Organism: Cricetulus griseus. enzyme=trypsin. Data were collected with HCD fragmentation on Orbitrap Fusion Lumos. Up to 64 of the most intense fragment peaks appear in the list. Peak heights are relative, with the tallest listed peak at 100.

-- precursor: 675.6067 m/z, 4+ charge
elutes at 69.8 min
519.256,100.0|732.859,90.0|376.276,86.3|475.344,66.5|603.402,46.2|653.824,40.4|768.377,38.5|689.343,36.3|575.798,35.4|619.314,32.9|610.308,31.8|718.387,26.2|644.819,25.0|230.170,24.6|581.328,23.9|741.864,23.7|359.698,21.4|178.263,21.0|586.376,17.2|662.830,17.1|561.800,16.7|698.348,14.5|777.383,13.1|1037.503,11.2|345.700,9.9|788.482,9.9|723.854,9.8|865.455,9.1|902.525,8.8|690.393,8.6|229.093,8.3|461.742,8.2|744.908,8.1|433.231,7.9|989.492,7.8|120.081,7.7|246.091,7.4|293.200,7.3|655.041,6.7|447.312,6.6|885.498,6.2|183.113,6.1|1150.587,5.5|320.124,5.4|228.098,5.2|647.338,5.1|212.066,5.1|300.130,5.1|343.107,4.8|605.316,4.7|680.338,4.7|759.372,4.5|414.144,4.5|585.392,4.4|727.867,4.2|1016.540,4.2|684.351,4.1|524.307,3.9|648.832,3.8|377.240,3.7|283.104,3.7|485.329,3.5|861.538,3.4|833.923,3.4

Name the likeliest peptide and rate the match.
[TMT6plex]-FFGHFGDLSSASAIMNNAQVK[TMT6plex]
Assignment confidence: firm

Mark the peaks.
imm F (120.08), int. NN (229.09), cleaved tag (230.17), int. MN (246.09), int. NNA (300.13), int. FGD (320.12), b4++ (359.70), y1+ (376.28), b1+ (377.24), b5++ (433.23), b6++ (461.74), y2+ (475.34), b7++ (519.26), b2+ (524.31), b8++ (575.80), b3+ (581.33), y3-H2O+ (585.39), y3-NH3+ (586.38), y3+ (603.40), b9-H2O++ (610.31), b9++ (619.31), b10-H2O++ (653.82), b10++ (662.83), b11-H2O++ (689.34), a4+ (690.39), b11++ (698.35), b4+ (718.39), b12-H2O++ (732.86), b12++ (741.86), b13-H2O++ (768.38), b13++ (777.38), y5+ (788.48), b14++ (833.92), b5+ (865.46), y6-NH3+ (885.50), y6+ (902.53), y7-NH3+ (1016.54), b7+ (1037.50), b8+ (1150.59)

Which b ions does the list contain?
b1, b2, b3, b4, b5, b6, b7, b8, b9, b10, b11, b12, b13 and b14.

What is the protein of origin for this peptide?
Olfactory receptor 52Z1-like protein (H671_3g10101, A0A061I7G5), residues 42 to 62; the same sequence is also encoded elsewhere (other genes: 3).

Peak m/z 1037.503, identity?
The ion b7+ accounts for m/z 1037.503: the first 7 residues (FFGHFGD), charge 1+.